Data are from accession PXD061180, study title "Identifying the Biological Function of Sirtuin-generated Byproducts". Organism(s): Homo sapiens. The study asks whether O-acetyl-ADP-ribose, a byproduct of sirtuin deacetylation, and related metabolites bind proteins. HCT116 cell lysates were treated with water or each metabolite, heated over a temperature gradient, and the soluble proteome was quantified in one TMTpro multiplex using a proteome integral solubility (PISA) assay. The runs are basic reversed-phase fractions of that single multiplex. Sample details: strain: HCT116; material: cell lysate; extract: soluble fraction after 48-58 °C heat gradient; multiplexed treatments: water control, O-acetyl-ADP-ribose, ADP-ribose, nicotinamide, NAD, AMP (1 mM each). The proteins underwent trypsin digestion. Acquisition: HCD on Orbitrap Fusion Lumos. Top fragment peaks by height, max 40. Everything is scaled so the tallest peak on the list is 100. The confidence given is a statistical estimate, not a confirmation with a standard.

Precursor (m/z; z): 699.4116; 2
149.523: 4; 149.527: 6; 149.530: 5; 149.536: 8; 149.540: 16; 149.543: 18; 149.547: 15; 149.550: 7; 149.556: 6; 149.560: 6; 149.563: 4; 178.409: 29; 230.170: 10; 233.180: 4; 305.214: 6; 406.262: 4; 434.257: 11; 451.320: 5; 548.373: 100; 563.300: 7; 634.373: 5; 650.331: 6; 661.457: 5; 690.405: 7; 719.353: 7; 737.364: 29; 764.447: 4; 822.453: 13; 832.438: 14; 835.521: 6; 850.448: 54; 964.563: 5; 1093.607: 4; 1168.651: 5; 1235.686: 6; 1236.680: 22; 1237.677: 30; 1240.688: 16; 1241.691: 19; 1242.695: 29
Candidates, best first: {"(tmtpro)-EESSIPK(tmtpro)": "99%"}
Calculated mass: 1396.8059 Da | Explained intensity: 50% | Bonds covered: 6 of 6 | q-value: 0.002 | Precursor neutral mass: 1396.809 Da
Fragment assignments:
m/z 451.320: y1
m/z 548.373: y2
m/z 661.457: y3
m/z 835.521: y5
m/z 964.563: y6
m/z 434.257: b1
m/z 563.300: b2
m/z 650.331: b3
m/z 737.364: b4
m/z 850.448: b5
m/z 719.353: b4-H2O
m/z 832.438: b5-H2O
m/z 406.262: a1
m/z 822.453: a5
m/z 690.405: precursor-H2O²⁺
m/z 305.214: intact tag